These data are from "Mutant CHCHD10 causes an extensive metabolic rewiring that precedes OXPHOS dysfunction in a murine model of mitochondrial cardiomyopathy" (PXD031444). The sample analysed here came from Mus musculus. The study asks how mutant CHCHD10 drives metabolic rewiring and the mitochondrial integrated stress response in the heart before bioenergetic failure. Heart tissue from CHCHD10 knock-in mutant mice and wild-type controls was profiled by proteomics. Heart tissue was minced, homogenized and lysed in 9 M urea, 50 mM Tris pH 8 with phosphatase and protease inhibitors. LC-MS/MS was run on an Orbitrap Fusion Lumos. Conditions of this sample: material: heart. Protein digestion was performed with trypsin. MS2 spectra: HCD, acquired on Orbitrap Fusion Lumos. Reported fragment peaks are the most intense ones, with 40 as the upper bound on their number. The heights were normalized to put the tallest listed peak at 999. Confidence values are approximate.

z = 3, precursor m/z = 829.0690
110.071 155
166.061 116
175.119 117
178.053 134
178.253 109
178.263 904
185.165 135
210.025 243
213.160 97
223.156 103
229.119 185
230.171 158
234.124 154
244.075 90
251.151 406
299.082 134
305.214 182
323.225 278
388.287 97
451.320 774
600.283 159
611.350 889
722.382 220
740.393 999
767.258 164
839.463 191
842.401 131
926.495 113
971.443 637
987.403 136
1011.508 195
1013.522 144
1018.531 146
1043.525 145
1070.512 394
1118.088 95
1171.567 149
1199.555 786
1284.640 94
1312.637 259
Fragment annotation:
- y1, 451.32
- y2, 611.35
- y3, 740.39
- y4, 839.46
- y5, 926.50
- y6, 1013.52
- b2, 213.16
- b7, 842.40
- b8, 971.44
- b9, 1070.51
- b10, 1199.56
- b10++, 600.28
- b11, 1312.64
- y3-H2O, 722.38
- a2, 185.17
- a10, 1171.57
- a11, 1284.64
- internal-EV, 229.12
- cleaved tag, 305.21
Possible identities: {"VLNDRDEEVELC[+57.0215]SSVEC[+57.0215]K[+304.2071]": "almost certain, 99%"}
Monoisotopic mass: 2484.1797 Da
Share of listed intensity explained: 62%
Backbone bonds with an ion: 12 of 17
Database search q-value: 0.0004
Source protein: Clustered mitochondria protein homolog (Cluh, Q5SW19)
Taxon: Mus musculus
Observed mass: 2484.185 Da